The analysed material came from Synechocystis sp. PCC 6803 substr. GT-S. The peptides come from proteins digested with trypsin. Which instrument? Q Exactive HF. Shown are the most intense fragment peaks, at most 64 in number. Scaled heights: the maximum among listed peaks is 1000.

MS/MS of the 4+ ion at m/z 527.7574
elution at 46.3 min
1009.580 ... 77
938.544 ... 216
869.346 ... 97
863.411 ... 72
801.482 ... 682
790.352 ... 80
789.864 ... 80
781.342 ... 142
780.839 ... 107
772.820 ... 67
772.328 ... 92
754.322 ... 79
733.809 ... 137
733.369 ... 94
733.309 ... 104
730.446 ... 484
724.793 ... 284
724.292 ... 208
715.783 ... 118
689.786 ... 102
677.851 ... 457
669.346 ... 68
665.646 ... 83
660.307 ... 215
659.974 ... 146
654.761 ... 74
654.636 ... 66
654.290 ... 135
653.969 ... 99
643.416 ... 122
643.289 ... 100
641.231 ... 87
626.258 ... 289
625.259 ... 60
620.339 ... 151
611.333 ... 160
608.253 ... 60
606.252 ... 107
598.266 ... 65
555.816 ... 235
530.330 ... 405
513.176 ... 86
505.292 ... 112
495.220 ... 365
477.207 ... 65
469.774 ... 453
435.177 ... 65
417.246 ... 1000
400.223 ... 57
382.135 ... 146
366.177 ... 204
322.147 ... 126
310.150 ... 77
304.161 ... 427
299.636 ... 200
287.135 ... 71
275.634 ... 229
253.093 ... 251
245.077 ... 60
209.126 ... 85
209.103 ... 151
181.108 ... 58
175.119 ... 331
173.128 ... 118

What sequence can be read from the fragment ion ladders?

The precursor at m/z 527.7574 with charge 4+ has a neutral mass of 2107.000 Da.

y series, read from the C-terminus, starting from water plus a proton (19.018):
y1 175.119: +156.101 = R
y2 304.161: +129.042 = E
y3 417.246: +113.085 = L/I
y4 530.330: +113.084 = L/I
y5 643.416: +113.086 = L/I
y6 730.446: +87.030 = S
y7 801.482: +71.036 = A
y8 938.544: +137.062 = H
y9 1009.580: +71.036 = A
Gap between the last y ion and the whole peptide (MH+): 1098.43 = residues left unassigned

Series: b; read from: N-terminus; start: a proton (1.007):
b(n) 366.177: +365.170 = residues left unassigned
b(n) 495.220: +129.043 = E
b(n) 626.258: +131.038 = M
b(n) 754.322: +128.064 = Q
b(n) 869.346: +115.024 = D

Given the precursor mass, the b ion at 869.346 and the y ion at 1009.580 break bonds that are 230.09 apart: maybe E + T, or M + V; order not shown

These steps get as far as [365.170 Da]EMQD[230.09 Da]AHASLLLER, leaving the gaps open. Read L as L or I.

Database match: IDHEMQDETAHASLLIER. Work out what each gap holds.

Gap 365.170 -> IDH (365.170)
Gap 230.09 -> ET (230.090)
The whole peptide comes to 2107.000 Da, against 2107.000 measured.

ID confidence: secure, 99%
Peak annotations: 175.119 (y1); 181.108 (int AH-CO); 209.103 (int AH); 209.126 (y3++); 245.077 (int DE); 253.093 (int DH); 287.135 (y2-NH3); 304.161 (y2); 310.150 (int TAH); 366.177 (b3); 382.135 (int DHE); 400.223 (y3-NH3); 417.246 (y3); 435.177 (b7++); 469.774 (y8++); 477.207 (b4-H2O); 495.220 (b4); 505.292 (y9++); 513.176 (int DHEM); 530.330 (y4); 555.816 (y10++); 598.266 (a5); 608.253 (b5-H2O); 611.333 (y11-H2O++); 620.339 (y11++); 626.258 (b5); 643.416 (y5); 665.646 (y17+++); 677.851 (y12++); 689.786 (b12++); 724.292 (b13-H2O++); 724.793 (b13-NH3++); 730.446 (y6); 733.309 (b13++); 733.369 (y13-NH3++); 733.809 (b13++ M+1); 754.322 (b6); 780.839 (b14-H2O++); 781.342 (b14-H2O++ M+1); 801.482 (y7); 863.411 (y15-NH3++); 869.346 (b7); 938.544 (y8); 1009.580 (y9)